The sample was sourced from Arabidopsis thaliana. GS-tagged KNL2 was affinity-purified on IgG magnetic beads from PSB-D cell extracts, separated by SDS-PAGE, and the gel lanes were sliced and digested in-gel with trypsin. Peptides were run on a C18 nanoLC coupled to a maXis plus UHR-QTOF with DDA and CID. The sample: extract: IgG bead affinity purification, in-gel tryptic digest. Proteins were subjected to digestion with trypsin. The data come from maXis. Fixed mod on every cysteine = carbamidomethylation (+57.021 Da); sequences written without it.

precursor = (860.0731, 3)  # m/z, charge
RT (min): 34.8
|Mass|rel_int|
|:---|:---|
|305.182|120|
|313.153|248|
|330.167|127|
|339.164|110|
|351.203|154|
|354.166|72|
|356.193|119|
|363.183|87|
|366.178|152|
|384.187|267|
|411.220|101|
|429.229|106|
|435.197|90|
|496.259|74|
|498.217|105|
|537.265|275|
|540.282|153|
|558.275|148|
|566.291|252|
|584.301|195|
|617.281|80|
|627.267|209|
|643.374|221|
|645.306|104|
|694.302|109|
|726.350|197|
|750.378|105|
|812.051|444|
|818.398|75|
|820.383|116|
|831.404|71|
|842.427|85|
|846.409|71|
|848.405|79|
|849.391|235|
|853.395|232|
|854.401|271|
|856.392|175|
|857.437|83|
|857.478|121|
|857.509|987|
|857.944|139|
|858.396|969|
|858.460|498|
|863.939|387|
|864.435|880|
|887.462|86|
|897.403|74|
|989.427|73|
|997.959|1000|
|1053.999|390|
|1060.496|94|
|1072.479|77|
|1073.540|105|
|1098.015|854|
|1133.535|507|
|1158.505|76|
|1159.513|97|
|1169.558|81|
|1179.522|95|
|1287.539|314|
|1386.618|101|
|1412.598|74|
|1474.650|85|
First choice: SGPAASLPGLRDEDEDIEGEGHQAK (0.60)
Measured neutral mass: 2577.197 Da
Fragment ions:
y5: 540.282
y7: 726.350
y18²⁺: 997.959
y20²⁺: 1098.015
y21²⁺: 1133.535
y23³⁺: 812.051
b4: 313.153
b5: 384.187
b7: 584.301
y18-NH3²⁺: 989.427
b5-H2O: 366.178
b7-H2O: 566.291
b17-H2O²⁺: 853.395
a5: 356.193
parent-NH3³⁺: 854.401